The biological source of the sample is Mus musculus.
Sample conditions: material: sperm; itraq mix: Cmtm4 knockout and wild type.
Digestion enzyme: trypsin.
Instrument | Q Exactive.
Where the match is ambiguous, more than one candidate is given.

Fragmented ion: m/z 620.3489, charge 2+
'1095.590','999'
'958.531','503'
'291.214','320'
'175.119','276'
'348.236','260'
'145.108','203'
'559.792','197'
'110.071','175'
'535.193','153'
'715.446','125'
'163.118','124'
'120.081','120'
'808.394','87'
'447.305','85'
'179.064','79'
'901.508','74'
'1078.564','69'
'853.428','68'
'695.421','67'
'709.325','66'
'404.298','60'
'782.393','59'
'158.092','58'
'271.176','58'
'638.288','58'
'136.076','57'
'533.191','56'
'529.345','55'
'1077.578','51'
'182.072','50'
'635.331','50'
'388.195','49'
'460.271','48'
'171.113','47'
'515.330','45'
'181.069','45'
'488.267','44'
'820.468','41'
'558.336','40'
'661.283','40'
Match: (+144.10)-HGGESVAAVLR
Match confidence: near certain
Modified residues: an iTRAQ 4-plex tag on the N-terminus
Formula: C50[13C]3H90N17[15N]O16
Calculated monoisotopic mass: 1238.6853 Da
Share of listed intensity explained: 33%
Bonds covered: 7 of 10
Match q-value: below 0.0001
Species: Mus musculus
Residues whose order the peaks leave open: G3-E4, S5-V6, V9-L10
Ion assignments: immonium H = 110.071; cleaved tag = 145.108; y1-NH3 = 158.092; y1 = 175.119; y2-NH3 = 271.176; y5 = 529.345; y7 = 715.446; b7 = 782.393; b8 = 853.428; y9 = 901.508; y10 = 958.531